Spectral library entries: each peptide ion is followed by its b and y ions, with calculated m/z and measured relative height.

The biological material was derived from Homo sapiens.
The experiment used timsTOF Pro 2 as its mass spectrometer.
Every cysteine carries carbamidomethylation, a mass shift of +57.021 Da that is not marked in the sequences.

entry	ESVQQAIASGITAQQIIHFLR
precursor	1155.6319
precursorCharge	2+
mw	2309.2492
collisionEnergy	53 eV
| peak_mz | int | label |
| --- | --- | --- |
| 316.150 | 76 | b3 |
| 435.271 | 62 | y3 |
| 444.209 | 40 | b4 |
| 572.267 | 13 | b5 |
| 572.330 | 14 | y4 |
| 643.305 | 100 | b6 |
| 685.414 | 26 | y5 |
| 756.389 | 29 | b7 |
| 798.498 | 13 | y6 |
| 827.426 | 28 | b8 |
| 914.458 | 44 | b9 |
| 926.557 | 36 | y7 |
| 1054.616 | 42 | y8 |
| 1084.563 | 15 | b11 |
| 1125.653 | 31 | y9 |
| 1185.611 | 27 | b12 |
| 1226.700 | 28 | y10 |
| 1396.806 | 29 | y12 |
| 1483.838 | 28 | y13 |
| 1512.765 | 27 | b15 |
| 1554.875 | 56 | y14 |
| 1667.959 | 33 | y15 |

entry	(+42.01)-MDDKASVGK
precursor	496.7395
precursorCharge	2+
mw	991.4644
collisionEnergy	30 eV
| peak_mz | int | label |
| --- | --- | --- |
| 289.085 | 53 | b2 |
| 303.203 | 53 | y3 |
| 390.235 | 42 | y4 |
| 461.272 | 100 | y5 |
| 589.367 | 64 | y6 |
| 704.394 | 73 | y7 |
| 819.421 | 33 | y8 |

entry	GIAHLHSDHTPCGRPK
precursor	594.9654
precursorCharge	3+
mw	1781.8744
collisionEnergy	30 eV
| peak_mz | int | label |
| --- | --- | --- |
| 357.689 | 45 | y6++ |
| 358.696 | 28 | b7++ |
| 379.209 | 33 | b4 |
| 400.267 | 26 | y3 |
| 457.288 | 6 | y4 |
| 476.743 | 29 | y8++ |
| 484.738 | 12 | b9++ |
| 492.293 | 47 | b5 |
| 535.262 | 29 | b10++ |
| 577.772 | 51 | y10++ |
| 617.319 | 27 | y5 |
| 629.352 | 25 | b6 |
| 646.302 | 20 | y11++ |
| 714.372 | 100 | y6 |
| 716.384 | 11 | b7 |
| 771.373 | 12 | y13++ |
| 806.892 | 19 | y14++ |
| 815.419 | 13 | y7 |
| 831.411 | 32 | b8 |
| 1067.505 | 6 | y9 |
| 1069.517 | 6 | b10 |
| 1154.537 | 27 | y10 |
| 1291.596 | 29 | y11 |

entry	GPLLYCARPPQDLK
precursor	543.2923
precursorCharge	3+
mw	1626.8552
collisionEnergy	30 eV
| peak_mz | int | label |
| --- | --- | --- |
| 260.197 | 82 | y2 |
| 268.166 | 41 | b3 |
| 375.224 | 30 | y3 |
| 462.767 | 46 | y8++ |
| 600.335 | 80 | y5 |
| 624.314 | 55 | y10++ |
| 680.856 | 29 | y11++ |
| 697.388 | 100 | y6 |
| 853.489 | 66 | y7 |
| 924.526 | 33 | y8 |
| 1084.557 | 16 | y9 |
| 1247.620 | 63 | y10 |

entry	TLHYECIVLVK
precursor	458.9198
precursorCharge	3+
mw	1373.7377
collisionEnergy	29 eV
| peak_mz | int | label |
| --- | --- | --- |
| 246.181 | 13 | y2 |
| 352.198 | 39 | b3 |
| 359.265 | 69 | y3 |
| 458.334 | 100 | y4 |
| 515.261 | 22 | b4 |
| 565.289 | 10 | b9++ |
| 571.418 | 48 | y5 |
| 644.304 | 66 | b5 |
| 731.448 | 46 | y6 |
| 804.334 | 11 | b6 |

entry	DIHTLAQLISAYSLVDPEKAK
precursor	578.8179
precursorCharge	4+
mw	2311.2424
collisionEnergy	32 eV
| peak_mz | int | label |
| --- | --- | --- |
| 326.177 | 39 | b6++ |
| 346.245 | 50 | y3 |
| 366.177 | 48 | b3 |
| 393.721 | 10 | y7++ |
| 467.225 | 54 | b4 |
| 493.779 | 62 | y9++ |
| 572.340 | 100 | y5 |
| 575.311 | 39 | y10++ |
| 580.309 | 98 | b5 |
| 610.830 | 28 | y11++ |
| 651.346 | 21 | b6 |
| 654.346 | 38 | y12++ |
| 687.367 | 45 | y6 |
| 779.405 | 9 | b7 |
| 786.436 | 45 | y7 |
| 892.489 | 9 | b8 |
| 899.520 | 66 | y8 |
| 974.044 | 10 | y18++ |
| 986.552 | 9 | y9 |
| 1149.615 | 9 | y10 |
| 1163.642 | 59 | b11 |

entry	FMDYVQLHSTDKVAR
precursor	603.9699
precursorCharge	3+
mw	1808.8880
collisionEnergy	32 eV
| peak_mz | int | label |
| --- | --- | --- |
| 345.224 | 84 | y3 |
| 394.143 | 86 | b3 |
| 457.246 | 59 | y8++ |
| 473.319 | 93 | y4 |
| 513.788 | 89 | y9++ |
| 561.258 | 15 | b9++ |
| 577.817 | 70 | y10++ |
| 588.346 | 15 | y5 |
| 627.352 | 65 | y11++ |
| 689.394 | 15 | y6 |
| 708.883 | 32 | y12++ |
| 766.397 | 86 | y13++ |
| 776.426 | 80 | y7 |
| 831.917 | 100 | y14++ |
| 913.485 | 62 | y8 |
| 1026.569 | 59 | y9 |
| 1154.628 | 81 | y10 |
| 1253.696 | 91 | y11 |

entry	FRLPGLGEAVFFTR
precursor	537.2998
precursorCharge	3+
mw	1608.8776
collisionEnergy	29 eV
| peak_mz | int | label |
| --- | --- | --- |
| 276.167 | 76 | y2 |
| 570.303 | 55 | y4 |
| 571.335 | 100 | b5 |
| 669.372 | 28 | y5 |
| 741.441 | 40 | b7 |
| 870.483 | 26 | b8 |
| 941.520 | 32 | b9 |

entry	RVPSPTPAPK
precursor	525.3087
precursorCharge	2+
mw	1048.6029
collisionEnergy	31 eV
| peak_mz | int | label |
| --- | --- | --- |
| 244.166 | 51 | y2 |
| 315.203 | 21 | y3 |
| 610.356 | 84 | y6 |
| 638.362 | 71 | b6 |
| 697.388 | 45 | y7 |
| 806.452 | 100 | b8 |